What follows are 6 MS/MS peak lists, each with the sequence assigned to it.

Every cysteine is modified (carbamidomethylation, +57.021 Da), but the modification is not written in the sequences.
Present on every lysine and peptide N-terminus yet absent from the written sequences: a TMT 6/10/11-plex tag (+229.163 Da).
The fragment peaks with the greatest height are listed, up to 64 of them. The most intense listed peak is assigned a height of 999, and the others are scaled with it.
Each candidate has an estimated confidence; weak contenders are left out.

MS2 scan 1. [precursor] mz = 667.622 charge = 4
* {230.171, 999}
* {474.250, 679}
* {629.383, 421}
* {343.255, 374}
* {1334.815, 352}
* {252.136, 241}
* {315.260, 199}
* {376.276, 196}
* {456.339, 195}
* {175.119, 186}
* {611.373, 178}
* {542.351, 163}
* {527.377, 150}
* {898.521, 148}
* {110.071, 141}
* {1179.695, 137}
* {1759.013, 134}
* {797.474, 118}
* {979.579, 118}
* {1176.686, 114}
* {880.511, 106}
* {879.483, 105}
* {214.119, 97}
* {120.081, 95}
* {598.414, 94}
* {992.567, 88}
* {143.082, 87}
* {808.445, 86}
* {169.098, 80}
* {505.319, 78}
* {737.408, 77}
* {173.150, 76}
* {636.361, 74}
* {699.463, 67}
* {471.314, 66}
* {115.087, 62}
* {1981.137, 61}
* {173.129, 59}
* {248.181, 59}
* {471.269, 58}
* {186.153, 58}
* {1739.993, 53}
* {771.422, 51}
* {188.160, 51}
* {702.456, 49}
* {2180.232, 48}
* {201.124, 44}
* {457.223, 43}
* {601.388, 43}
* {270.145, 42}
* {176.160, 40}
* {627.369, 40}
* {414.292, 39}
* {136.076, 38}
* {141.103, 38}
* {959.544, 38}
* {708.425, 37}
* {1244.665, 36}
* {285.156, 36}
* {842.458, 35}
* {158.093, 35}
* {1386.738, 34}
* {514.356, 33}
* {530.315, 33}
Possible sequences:
* LAGASPATVAAAAAAGSGPKDPMAR 0.90
Peak assignments: {"y1-NH3": 158.09, "y1": 175.12, "internal-AAA": 214.12, "whole tag": 230.17, "internal-PAT-H2O": 252.14, "internal-PAT": 270.15, "internal-AAAA": 285.16, "a1": 315.26, "b1": 343.26, "b2": 414.29, "y4-NH3": 457.22, "b3": 471.31, "y4": 474.25, "a4": 514.36, "b4": 542.35, "a5": 601.39, "b5-H2O": 611.37, "internal-GPKD": 627.37, "b5": 629.38, "b6-H2O": 708.43, "b7": 797.47, "b8-H2O": 880.51, "b8": 898.52, "b9-H2O": 979.58, "y10": 1244.67, "y12": 1386.74}

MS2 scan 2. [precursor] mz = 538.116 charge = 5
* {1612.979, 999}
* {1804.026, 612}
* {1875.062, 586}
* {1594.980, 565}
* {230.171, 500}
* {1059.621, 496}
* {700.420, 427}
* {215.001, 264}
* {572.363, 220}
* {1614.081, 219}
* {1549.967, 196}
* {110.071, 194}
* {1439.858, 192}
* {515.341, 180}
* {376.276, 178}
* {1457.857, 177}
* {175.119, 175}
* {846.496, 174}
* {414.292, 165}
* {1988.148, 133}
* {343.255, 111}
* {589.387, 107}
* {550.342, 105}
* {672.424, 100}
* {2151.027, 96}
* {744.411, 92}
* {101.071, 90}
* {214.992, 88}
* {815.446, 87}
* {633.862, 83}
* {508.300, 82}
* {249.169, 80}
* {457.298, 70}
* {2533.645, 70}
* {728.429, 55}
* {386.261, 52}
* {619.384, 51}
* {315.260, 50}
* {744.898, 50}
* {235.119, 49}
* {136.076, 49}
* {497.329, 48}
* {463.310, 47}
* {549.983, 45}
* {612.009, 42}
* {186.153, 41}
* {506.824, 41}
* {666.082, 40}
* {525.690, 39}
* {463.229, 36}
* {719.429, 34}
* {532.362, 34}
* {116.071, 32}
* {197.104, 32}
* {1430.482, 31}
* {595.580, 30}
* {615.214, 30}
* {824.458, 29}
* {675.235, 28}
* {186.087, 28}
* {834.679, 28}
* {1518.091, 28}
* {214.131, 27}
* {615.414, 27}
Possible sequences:
* IATGQIAGVDKDGRPLQPHVR 0.90
Peak assignments: {"Q immonium": 101.07, "H immonium": 110.07, "y1": 175.12, "whole tag": 230.17, "a1": 315.26, "b1": 343.26, "b2": 414.29, "b3-H2O": 497.33, "y4": 508.30, "b3": 515.34, "b4": 572.36, "a5": 672.42, "b5": 700.42, "y7": 846.50, "y9": 1059.62}

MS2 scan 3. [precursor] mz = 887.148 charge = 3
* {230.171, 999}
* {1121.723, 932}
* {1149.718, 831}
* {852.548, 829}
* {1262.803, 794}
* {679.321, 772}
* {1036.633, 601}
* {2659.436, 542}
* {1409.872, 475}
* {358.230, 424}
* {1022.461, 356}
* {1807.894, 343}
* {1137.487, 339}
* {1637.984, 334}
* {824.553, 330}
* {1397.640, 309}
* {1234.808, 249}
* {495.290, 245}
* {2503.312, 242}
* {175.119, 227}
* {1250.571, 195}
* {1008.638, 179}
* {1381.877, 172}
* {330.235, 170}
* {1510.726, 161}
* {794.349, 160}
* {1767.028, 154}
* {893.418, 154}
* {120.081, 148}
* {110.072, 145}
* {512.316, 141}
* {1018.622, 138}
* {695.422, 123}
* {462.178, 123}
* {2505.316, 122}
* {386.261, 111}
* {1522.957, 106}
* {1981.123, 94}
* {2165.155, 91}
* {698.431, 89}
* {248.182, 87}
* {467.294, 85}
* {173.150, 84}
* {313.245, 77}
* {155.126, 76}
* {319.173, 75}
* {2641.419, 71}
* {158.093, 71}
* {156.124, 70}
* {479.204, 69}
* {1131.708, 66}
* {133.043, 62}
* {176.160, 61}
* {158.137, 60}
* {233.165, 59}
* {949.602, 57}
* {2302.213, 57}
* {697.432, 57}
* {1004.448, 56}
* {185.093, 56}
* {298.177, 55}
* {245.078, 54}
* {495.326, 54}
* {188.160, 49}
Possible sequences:
* QHKPSIIFIDEVDSLCGSR 0.99
Peak assignments: {"H immonium": 110.07, "F immonium": 120.08, "C(cam) immonium": 133.04, "y1-NH3": 158.09, "y1": 175.12, "internal-PS": 185.09, "whole tag": 230.17, "internal-DE": 245.08, "internal-PSI": 298.18, "y3": 319.17, "a1": 330.24, "b1": 358.23, "y4-NH3": 462.18, "a2": 467.29, "y4": 479.20, "b2": 495.29, "internal-HK": 495.33, "y6": 679.32, "y7": 794.35, "a3": 824.55, "b3": 852.55, "y8": 893.42, "b4": 949.60, "y9-H2O": 1004.45, "a5": 1008.64, "b5-H2O": 1018.62, "y9": 1022.46, "b5": 1036.63, "a6": 1121.72, "b6-H2O": 1131.71, "y10": 1137.49, "b6": 1149.72, "a7": 1234.81, "y11": 1250.57, "b7": 1262.80, "a8": 1381.88, "y12": 1397.64, "b8": 1409.87, "y13": 1510.73, "b9": 1522.96, "b10": 1637.98, "b11": 1767.03, "y16": 1807.89, "b13": 1981.12, "y17": 2165.16, "y18": 2302.21, "precursor": 2659.44}

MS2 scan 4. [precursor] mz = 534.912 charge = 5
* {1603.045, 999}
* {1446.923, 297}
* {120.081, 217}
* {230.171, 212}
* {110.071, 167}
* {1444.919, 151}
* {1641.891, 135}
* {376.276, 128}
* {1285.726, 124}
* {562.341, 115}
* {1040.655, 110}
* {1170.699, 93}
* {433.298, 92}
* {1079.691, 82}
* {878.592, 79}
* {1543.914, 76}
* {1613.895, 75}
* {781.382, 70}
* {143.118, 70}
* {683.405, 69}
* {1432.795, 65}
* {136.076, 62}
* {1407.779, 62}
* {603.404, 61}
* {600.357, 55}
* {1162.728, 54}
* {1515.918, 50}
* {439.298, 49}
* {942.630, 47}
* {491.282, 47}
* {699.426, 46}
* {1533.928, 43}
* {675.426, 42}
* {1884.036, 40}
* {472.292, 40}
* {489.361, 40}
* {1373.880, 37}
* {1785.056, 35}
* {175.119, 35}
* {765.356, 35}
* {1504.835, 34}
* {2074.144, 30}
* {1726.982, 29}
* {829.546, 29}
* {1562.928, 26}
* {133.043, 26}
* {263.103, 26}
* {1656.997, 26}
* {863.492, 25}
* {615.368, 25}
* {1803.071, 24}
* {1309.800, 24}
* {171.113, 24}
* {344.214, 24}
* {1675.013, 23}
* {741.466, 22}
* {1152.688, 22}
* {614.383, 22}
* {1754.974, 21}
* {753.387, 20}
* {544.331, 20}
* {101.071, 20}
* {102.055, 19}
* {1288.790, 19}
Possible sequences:
* EVRS[Phospho]PTKAPHLQLIEGK 0.98
Peak assignments: {"Q immonium": 101.07, "E immonium": 102.06, "H immonium": 110.07, "whole tag": 230.17, "y1": 376.28, "y2": 433.30, "y3-H2O": 544.33, "y3": 562.34, "b3": 614.38, "y4": 675.43, "b4-H3PO4": 683.41, "a4": 753.39, "b4": 781.38, "b8-H3PO4": 1309.80, "b8": 1407.78, "b9": 1504.84, "b10-H3PO4": 1543.91, "a10": 1613.90, "b10": 1641.89, "b11-H3PO4": 1657.00, "a11": 1726.98, "b11": 1754.97, "b12-H3PO4": 1785.06}

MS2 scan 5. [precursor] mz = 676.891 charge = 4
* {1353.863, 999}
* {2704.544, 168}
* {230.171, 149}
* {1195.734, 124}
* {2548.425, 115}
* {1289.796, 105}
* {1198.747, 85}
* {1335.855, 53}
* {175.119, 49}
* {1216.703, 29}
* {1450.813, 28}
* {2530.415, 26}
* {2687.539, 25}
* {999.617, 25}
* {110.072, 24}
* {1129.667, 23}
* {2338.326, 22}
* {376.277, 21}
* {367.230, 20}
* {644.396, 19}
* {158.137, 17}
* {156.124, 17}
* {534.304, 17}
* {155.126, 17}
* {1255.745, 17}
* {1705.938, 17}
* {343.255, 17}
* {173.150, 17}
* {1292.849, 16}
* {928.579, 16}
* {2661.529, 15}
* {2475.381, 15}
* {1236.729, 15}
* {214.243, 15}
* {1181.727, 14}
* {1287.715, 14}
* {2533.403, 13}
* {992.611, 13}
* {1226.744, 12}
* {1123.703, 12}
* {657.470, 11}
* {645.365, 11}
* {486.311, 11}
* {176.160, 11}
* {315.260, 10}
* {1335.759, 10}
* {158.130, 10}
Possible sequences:
* HFGKAPGTPHSHTKPYVR 0.90
Peak assignments: {"H immonium": 110.07, "y1": 175.12, "whole tag": 230.17, "b1": 367.23, "y4": 534.30, "b4": 928.58, "y6": 992.61, "b5": 999.62, "y7": 1129.67, "y8": 1216.70, "b8-H2O": 1236.73, "y9-H2O": 1335.76, "y10": 1450.81, "y13": 1705.94, "y17": 2338.33, "b17": 2530.42, "precursor": 2704.54}

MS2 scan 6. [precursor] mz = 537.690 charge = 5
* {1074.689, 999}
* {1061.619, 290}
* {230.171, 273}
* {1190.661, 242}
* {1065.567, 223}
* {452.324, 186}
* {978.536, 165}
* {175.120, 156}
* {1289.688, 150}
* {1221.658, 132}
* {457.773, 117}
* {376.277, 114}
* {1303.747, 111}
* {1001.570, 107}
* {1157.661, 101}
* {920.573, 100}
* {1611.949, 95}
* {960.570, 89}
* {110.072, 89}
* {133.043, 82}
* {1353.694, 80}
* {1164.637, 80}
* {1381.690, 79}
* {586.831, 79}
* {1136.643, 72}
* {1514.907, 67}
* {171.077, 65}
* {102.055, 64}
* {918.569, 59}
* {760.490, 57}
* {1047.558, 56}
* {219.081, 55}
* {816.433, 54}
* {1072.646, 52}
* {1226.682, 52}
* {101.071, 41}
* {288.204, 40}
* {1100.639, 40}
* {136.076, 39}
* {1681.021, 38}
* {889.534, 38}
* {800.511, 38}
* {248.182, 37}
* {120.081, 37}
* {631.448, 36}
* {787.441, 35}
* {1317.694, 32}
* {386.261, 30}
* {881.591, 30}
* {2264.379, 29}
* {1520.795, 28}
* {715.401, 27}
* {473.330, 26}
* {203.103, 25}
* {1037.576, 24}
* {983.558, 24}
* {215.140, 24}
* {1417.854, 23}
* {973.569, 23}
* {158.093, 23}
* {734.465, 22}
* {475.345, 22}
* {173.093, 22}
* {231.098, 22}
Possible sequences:
* KM[Oxidation]EDSVGCLETAEEVKR 0.99
Peak assignments: {"E immonium": 102.06, "C(cam) immonium": 133.04, "y1-NH3": 158.09, "y1": 175.12, "whole tag": 230.17, "y8-H2O²⁺": 586.83, "y3": 631.45, "b2": 734.47, "y4": 760.49, "y5": 889.53, "y6": 960.57, "b4": 978.54, "b5-CH4SO": 1001.57, "a5": 1037.58, "b5-H2O": 1047.56, "y7": 1061.62, "b5": 1065.57, "b6-CH4SO": 1100.64, "a6": 1136.64, "b7-CH4SO": 1157.66, "b6": 1164.64, "y8": 1190.66, "b7": 1221.66, "y9": 1303.75, "b8-CH4SO": 1317.69, "a8": 1353.69, "b8": 1381.69, "y11": 1520.80}

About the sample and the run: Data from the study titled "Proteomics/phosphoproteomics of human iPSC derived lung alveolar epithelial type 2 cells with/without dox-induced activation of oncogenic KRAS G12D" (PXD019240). The sample analysed here came from Homo sapiens. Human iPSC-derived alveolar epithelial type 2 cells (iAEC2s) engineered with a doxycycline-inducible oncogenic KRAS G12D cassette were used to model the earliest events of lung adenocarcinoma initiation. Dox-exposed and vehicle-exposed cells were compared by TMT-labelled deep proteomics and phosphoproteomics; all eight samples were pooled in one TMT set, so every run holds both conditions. Proteolysis was carried out with trypsin. MS instrument: Q Exactive HF-X. Multiply charged fragments may be listed at their singly charged m/z, since the data were charge-deconvoluted.